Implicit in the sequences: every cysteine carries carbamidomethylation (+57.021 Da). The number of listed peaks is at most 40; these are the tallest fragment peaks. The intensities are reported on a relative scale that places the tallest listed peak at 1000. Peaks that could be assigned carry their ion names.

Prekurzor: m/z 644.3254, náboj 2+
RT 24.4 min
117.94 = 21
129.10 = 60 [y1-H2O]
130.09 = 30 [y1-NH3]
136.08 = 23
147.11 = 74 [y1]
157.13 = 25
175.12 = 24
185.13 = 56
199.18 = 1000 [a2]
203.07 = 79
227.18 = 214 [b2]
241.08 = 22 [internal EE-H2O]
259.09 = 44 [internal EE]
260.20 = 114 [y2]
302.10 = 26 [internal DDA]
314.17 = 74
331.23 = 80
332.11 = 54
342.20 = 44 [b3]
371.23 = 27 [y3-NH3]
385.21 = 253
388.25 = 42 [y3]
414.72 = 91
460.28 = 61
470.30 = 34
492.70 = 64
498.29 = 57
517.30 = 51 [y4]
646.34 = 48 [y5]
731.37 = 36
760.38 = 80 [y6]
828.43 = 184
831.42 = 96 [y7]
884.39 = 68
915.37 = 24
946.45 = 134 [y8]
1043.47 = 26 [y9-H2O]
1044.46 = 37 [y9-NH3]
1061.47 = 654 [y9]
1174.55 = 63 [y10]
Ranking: {"LIDDANEEQLK": 0.99}
Modified residues: none
Theoretical neutral mass: 1286.6354 Da
Protein: Troponin I (PSYICH_LOCUS2233, A0A9P0G8B0)
Protein positions: 83-93
Organism: Psylliodes chrysocephalus

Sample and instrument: The sample is from Psylliodes chrysocephalus. Experimental condition: material: whole body, adult females (pool of 4). The protein sample was treated with trypsin for digestion. Instrument and fragmentation method: Q Exactive, HCD.